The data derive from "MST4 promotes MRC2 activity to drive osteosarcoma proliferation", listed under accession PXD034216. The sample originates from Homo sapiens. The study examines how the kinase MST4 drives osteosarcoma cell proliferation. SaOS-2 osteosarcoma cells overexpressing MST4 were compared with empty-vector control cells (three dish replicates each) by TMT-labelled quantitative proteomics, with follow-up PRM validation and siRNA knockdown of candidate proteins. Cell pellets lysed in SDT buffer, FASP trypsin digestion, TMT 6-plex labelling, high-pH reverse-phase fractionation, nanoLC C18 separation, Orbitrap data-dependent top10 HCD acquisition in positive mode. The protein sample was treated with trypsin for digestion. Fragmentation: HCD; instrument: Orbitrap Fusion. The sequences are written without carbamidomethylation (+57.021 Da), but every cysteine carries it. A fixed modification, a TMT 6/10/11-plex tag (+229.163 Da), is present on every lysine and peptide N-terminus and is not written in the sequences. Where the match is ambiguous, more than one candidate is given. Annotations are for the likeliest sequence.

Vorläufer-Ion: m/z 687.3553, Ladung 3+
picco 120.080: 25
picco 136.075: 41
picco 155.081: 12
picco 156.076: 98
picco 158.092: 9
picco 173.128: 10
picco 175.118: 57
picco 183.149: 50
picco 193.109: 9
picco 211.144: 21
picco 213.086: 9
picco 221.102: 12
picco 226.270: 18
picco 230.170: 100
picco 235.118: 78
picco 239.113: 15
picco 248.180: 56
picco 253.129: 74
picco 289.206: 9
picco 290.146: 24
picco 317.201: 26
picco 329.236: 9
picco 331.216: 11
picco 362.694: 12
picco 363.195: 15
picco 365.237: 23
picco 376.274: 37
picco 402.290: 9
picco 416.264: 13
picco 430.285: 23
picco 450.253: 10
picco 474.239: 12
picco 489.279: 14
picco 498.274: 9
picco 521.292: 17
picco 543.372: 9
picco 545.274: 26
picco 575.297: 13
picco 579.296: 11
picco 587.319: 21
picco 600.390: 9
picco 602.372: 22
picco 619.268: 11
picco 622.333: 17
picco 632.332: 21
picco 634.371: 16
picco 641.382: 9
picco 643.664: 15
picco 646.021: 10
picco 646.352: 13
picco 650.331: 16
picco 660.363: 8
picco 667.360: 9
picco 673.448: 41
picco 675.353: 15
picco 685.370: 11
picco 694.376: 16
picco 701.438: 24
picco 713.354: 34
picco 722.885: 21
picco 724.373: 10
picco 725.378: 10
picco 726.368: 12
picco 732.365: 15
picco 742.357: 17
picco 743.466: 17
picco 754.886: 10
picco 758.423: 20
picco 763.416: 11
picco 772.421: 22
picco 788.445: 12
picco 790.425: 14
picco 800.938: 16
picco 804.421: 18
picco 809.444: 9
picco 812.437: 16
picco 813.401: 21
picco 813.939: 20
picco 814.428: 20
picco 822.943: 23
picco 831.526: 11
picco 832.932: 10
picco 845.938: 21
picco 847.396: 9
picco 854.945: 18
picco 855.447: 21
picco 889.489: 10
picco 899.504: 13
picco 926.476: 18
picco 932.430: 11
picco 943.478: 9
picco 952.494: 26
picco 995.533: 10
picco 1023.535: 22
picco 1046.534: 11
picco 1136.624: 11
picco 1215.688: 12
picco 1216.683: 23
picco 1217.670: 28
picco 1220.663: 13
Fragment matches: 158.092 y1-NH3, 175.118 y1, 230.170 cleaved tag, 416.264 y4, 545.274 b3, 675.353 y6, 685.370 a5, 713.354 b5, 788.445 y7, 812.437 b6, 889.489 y8
Likeliest peptide: GEEPAVTEETLCVGLAR - 90%
Calculated mass: 2059.0459 Da; Precursor error: -0.9 ppm; Cleavages seen: 8 of 16; Protein: Diphthine methyl ester synthase (DPH5, Q9H2P9); Species: Homo sapiens; Neutral mass: 2059.044 Da; Stretches of unproven order: G1-E3, P4-A5, T7-E9, C12-V13, G14-A16